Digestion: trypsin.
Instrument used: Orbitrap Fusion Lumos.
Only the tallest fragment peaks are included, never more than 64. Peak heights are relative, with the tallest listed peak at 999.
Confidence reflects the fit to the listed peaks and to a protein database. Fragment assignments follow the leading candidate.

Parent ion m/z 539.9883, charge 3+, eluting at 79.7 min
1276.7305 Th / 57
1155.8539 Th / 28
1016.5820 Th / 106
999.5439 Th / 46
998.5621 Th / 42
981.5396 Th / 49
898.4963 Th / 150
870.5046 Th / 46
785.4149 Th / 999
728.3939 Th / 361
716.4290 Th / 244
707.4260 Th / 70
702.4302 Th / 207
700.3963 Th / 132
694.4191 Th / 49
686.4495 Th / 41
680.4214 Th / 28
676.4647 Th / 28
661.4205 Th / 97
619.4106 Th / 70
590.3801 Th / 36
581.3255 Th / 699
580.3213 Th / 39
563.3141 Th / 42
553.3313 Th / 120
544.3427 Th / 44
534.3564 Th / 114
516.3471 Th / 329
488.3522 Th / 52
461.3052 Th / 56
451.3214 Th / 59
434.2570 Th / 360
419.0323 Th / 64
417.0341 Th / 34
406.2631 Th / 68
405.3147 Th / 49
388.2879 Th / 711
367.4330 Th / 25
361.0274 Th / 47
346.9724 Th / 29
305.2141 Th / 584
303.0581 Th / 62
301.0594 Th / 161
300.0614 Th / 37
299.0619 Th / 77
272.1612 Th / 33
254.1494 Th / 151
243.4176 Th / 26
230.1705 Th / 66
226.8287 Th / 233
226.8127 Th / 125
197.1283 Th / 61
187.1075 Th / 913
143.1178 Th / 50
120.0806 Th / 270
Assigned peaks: 785.4149 b4; 187.1075 y2; 581.3255 b2; 305.2141 intact tag; 728.3939 b3; 434.2570 b1; 516.3471 internal TK(tmtpro)-H2O; 120.0806 immonium F; 716.4290 b7²⁺; 254.1494 internal GLT-H2O; 898.4963 b5; 700.3963 a3; 553.3313 a2; 534.3564 internal TK(tmtpro); 619.4106 y3; 707.4260 b7-H2O²⁺; 406.2631 a1; 981.5396 b6-H2O; 870.5046 a5; 999.5439 b6; 563.3141 b2-H2O; 272.1612 internal GLT
Match: (tmtpro)-EFFGLTK(tmtpro)PA (prob. 0.99)
Molecular formula: C65[13C]14H122N12[15N]4O19 | Calculated mass: 1616.9423 Da | Precursor mass error: +0.5 ppm | Explained intensity: 67% | Bond coverage: 7 of 8 | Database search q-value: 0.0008 | Order not shown by the fragments: P8-A9